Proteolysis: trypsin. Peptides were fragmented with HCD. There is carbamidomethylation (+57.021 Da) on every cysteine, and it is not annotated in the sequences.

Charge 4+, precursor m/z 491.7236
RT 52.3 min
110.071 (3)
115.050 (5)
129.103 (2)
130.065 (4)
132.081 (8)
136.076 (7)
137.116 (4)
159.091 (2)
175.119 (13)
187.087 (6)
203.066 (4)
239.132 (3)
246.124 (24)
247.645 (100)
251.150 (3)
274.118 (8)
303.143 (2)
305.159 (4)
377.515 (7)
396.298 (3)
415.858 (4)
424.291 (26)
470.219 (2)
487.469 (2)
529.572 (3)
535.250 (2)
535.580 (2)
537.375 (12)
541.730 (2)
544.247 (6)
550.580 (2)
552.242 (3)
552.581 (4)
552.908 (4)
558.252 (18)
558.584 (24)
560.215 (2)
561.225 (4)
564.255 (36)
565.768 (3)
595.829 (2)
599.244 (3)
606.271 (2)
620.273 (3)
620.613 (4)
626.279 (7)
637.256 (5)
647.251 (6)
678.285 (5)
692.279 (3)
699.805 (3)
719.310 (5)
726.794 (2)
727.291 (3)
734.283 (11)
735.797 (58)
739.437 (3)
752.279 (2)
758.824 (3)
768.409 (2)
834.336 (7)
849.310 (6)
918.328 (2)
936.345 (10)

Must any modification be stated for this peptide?
Nope.

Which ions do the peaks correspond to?
  175.119 y1 +R
  247.645 y3^2 +YR
  305.159 y4^2 +D
  565.768 y8^2
  377.515 y8^3
  415.858 y9^3 +D
  564.255 y13^3
  626.279 y14^3 +W
  274.118 b2 +SW
  719.310 b6
  834.336 b7 +D
  678.285 b11^2
  735.797 b12^2 +D
  239.132 y3-NH3^2
  726.794 b12-H2O^2
  727.291 b12-NH3^2
  246.124 a2
  487.469 precursor-NH3^4
  136.076 immonium Y
  159.091 immonium W

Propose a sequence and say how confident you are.
SWSSRDDYSRDDYRR [99%]

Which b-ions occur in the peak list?
b2, b6, b7, b11 and b12.

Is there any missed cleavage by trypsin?
3 skipped, after R5, R10 and R14.